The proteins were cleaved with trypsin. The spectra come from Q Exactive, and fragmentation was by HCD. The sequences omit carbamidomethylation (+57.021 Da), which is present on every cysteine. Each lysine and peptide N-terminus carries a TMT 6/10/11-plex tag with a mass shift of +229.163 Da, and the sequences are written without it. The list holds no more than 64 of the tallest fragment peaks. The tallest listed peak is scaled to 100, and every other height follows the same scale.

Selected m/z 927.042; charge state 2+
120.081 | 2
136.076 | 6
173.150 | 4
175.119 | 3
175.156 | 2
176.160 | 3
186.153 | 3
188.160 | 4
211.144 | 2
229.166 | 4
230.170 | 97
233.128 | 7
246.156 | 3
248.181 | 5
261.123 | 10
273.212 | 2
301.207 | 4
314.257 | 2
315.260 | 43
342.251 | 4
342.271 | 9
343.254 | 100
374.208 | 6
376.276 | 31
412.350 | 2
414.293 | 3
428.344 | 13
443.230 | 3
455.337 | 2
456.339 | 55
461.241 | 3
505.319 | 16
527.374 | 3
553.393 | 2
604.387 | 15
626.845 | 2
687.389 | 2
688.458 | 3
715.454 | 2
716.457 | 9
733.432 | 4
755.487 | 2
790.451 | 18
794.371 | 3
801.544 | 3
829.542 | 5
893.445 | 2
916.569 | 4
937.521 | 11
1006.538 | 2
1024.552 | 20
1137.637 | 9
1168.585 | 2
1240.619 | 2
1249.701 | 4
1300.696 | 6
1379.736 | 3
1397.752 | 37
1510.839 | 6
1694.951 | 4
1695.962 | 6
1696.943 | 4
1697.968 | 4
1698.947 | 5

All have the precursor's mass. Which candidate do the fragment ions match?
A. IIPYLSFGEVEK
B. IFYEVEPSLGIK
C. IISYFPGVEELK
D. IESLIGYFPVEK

Option A, IIPYLSFGEVEK. Matched b and y ions: 18 for A, 3 for B, 5 for C and 6 for D.

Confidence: 99%
Peak annotations:
m/z 376.28: y1
m/z 505.32: y2
m/z 604.39: y3
m/z 733.43: y4
m/z 790.45: y5
m/z 937.52: y6
m/z 1024.55: y7
m/z 1137.64: y8
m/z 1300.70: y9
m/z 1397.75: y10
m/z 1510.84: y11
m/z 343.25: b1
m/z 456.34: b2
m/z 553.39: b3
m/z 716.46: b4
m/z 829.54: b5
m/z 916.57: b6
m/z 1249.70: b9
m/z 1006.54: y7-H2O
m/z 1379.74: y10-H2O
m/z 315.26: a1
m/z 428.34: a2
m/z 688.46: a4
m/z 801.54: a5
m/z 211.14: int. IP
m/z 233.13: int. PY-CO
m/z 261.12: int. PY
m/z 374.21: int. IPY
m/z 461.24: int. PYLS
m/z 120.08: immonium F
m/z 136.08: immonium Y
m/z 230.17: intact tag